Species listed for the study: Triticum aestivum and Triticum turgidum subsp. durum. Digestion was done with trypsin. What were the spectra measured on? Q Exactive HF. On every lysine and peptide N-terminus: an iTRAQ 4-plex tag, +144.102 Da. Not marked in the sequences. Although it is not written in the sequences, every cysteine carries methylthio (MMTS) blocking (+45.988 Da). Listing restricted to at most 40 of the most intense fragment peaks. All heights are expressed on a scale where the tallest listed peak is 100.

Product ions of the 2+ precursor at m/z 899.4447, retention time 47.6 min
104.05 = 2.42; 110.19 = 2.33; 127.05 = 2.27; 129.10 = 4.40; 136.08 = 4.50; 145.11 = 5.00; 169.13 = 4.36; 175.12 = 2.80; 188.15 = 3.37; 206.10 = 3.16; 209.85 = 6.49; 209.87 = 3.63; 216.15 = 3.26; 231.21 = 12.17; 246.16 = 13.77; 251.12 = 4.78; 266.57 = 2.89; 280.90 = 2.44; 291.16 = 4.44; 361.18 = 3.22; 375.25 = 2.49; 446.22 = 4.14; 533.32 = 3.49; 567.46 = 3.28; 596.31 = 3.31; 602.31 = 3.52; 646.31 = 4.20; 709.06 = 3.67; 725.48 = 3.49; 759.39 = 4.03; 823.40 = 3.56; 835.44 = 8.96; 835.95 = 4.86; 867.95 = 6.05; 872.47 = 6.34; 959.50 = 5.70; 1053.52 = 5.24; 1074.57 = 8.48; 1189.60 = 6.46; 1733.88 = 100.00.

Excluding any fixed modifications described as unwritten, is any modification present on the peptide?
Yes. Present: oxidation on M2 and oxidation on M3.

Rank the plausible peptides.
AM[Oxidation]M[Oxidation]VDTTILGLDDAR - 99%

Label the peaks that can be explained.
104.05 is immonium M | 145.11 is intact tag | 175.12 is y(1)+ | 188.15 is a(1)+ | 216.15 is b(1)+ | 246.16 is y(2)+ | 361.18 is y(3)+ | 446.22 is b(3)-CH4SO+ | 646.31 is y(6)+ | 759.39 is y(7)+ | 872.47 is y(8)+ | 1074.57 is y(10)+ | 1189.60 is y(11)+

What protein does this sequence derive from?
Glucose-1-phosphate adenylyltransferase small subunit, chloroplastic/amyloplastic (AGP-S, P30523, Triticum aestivum), residues 228 to 242 (shared; other genes: 8).

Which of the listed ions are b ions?
b1.

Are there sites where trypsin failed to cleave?
No missed sites.

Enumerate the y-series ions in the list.
y1, y2, y3, y6, y7, y8, y10 and y11.